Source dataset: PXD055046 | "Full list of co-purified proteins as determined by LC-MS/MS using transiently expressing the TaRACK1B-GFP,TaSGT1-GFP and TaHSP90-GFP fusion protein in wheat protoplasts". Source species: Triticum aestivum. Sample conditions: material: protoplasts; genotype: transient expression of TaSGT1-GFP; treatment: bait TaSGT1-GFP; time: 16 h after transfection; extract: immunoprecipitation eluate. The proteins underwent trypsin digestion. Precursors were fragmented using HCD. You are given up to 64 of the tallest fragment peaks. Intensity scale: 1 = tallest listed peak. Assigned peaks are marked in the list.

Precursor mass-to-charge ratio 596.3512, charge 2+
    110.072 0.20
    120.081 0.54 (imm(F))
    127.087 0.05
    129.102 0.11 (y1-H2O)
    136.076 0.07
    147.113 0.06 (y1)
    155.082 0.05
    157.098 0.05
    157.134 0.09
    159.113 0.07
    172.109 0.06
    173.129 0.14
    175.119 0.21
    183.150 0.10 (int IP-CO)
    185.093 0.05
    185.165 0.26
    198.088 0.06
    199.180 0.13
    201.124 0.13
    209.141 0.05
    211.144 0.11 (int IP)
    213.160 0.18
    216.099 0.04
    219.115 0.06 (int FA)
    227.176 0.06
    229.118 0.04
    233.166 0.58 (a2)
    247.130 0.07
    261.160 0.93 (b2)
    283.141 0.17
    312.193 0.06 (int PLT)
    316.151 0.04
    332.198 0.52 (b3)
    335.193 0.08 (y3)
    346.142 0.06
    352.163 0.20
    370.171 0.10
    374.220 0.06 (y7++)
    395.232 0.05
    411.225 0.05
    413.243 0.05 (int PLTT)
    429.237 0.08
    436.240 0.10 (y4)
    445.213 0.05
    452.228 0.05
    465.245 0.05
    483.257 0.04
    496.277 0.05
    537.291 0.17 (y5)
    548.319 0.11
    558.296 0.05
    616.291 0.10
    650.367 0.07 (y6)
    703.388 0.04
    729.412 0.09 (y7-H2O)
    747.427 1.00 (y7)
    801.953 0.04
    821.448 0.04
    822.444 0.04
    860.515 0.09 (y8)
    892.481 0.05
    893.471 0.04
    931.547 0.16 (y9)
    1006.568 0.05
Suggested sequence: LFAIPLTTTSK [confident]
PTMs: none
Theoretical neutral mass: 1190.6911 Da
Explained intensity: 58%
Cleavages seen: 8 of 10
Precursor neutral mass: 1190.688 Da
Residues the ladder does not order: L1-F2, T9-S10